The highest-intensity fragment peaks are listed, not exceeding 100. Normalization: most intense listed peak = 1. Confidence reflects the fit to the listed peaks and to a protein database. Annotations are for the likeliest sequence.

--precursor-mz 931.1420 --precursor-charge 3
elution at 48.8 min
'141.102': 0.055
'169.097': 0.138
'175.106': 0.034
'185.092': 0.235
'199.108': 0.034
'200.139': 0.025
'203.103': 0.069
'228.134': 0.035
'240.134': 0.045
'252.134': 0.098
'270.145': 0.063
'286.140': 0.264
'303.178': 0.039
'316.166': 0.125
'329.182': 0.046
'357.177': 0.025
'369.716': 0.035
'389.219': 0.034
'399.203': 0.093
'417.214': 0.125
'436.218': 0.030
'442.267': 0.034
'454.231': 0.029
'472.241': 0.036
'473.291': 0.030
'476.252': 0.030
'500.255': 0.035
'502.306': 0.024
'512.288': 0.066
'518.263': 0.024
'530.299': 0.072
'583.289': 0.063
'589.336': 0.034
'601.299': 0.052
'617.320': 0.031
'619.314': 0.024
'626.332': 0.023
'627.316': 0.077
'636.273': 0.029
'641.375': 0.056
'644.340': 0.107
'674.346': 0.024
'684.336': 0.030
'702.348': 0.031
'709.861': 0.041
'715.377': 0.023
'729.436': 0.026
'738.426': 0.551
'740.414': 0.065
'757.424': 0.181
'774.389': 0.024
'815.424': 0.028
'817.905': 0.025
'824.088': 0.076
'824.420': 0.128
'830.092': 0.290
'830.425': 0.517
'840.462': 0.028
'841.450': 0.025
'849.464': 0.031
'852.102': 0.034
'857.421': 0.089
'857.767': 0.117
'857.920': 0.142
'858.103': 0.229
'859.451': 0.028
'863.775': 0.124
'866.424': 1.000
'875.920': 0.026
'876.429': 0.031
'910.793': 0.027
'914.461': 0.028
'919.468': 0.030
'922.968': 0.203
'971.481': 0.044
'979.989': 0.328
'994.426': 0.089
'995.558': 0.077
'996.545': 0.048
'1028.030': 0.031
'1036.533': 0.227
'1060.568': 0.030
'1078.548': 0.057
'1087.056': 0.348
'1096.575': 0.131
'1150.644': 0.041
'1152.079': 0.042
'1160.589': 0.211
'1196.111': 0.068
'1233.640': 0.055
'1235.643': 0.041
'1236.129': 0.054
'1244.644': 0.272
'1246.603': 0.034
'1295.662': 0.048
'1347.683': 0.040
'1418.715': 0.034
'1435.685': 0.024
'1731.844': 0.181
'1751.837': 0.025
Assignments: 141.102 internal PA-CO, 169.097 internal PA, 175.106 a2, 185.092 b2-H2O, 199.108 internal TP, 200.139 internal LN-CO, 203.103 b2, 228.134 internal LN, 252.134 internal TPA-H2O, 270.145 internal TPA, 286.140 b3-H2O, 303.178 y3, 316.166 internal PAF, 329.182 internal TLN, 369.716 y8^2, 417.214 internal TPAF, 442.267 internal TLNI, 454.231 b5-H2O, 472.241 b5, 476.252 internal FTLN, 530.299 internal PAFTL, 601.299 b6-H2O, 617.320 y12^2, 619.314 b6, 636.273 internal PSEANH, 641.375 y7, 644.340 internal PAFTLN, 674.346 y13^2, 702.348 b7-H2O, 709.861 y14^2, 738.426 y8, 774.389 y15^2, 815.424 b8-H2O, 817.905 y16^2, 830.092 y24^3, 830.425 y24^3+i, 849.464 y9-NH3, 857.421 y17-H2O^2, 857.920 y17-NH3^2, 863.775 y25^3, 866.424 y17^2, 914.461 y18-NH3^2, 922.968 y18^2, 971.481 y19-NH3^2, 979.989 y19^2, 1036.533 y20^2, 1060.568 b10, 1087.056 y21^2, 1096.575 y11, 1152.079 y22-NH3^2, 1160.589 y22^2, 1196.111 y23^2, 1233.640 y12, 1244.644 b12, 1347.683 y13, 1418.715 y14, 1731.844 y17
Candidate: TTTPAFTLNIPSEANHTEQPPAGLGAR (confidence 99%)
Calculated monoisotopic mass: 2790.3937 Da | Error: +3.8 ppm | Share of listed intensity explained: 76% | Bonds covered: 18 of 26 | Source protein: Probable tubulin polyglutamylase TTLL2 (TTLL2, Q9BWV7) | Location: 20-46 | Protein's organism: Homo sapiens | Observed mass: 2790.404 Da

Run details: Biological source: Homo sapiens. enzyme=trypsin. Dissociation method: HCD.